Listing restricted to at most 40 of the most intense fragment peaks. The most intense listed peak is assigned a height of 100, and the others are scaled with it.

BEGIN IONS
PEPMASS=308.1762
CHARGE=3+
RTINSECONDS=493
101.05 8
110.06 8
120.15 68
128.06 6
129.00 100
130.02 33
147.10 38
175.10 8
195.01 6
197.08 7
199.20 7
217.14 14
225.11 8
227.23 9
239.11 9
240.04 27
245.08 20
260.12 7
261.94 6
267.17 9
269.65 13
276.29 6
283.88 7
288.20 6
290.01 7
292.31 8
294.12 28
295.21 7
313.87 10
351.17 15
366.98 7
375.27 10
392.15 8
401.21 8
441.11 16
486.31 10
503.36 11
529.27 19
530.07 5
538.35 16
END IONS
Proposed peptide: QQKPFFK (secure, 99%)
Modified residues: none; Monoisotopic mass: 921.5072 Da; Error: -0.5 ppm; Intensity explained: 53%; Bonds covered: 4 of 6; Protein match: Titin (TTN, Q8WZ42); Position in protein: 1700-1706; Taxon: Homo sapiens; Neutral mass: 921.507 Da; Order not fixed by the main ion series: Q1-K3
Marked peaks: 101.05 -> a1; 120.15 -> imm F; 129.00 -> y1-18 or b2^2; 147.10 -> y1; 239.11 -> b2-18; 240.04 -> b2-17; 269.65 -> y4^2; 294.12 -> y2; 441.11 -> y3; 538.35 -> y4

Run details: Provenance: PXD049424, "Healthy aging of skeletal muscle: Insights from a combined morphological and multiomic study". Sample species: Homo sapiens. Sample conditions: material: skeletal muscle biopsy; clinical group: healthy (no neuromuscular disorder); extract: whole tissue protein lysate, tryptic digest. The peptides result from digestion with trypsin. These are HCD spectra acquired on Orbitrap Fusion Lumos. Fragment tolerance: 0.5 m/z.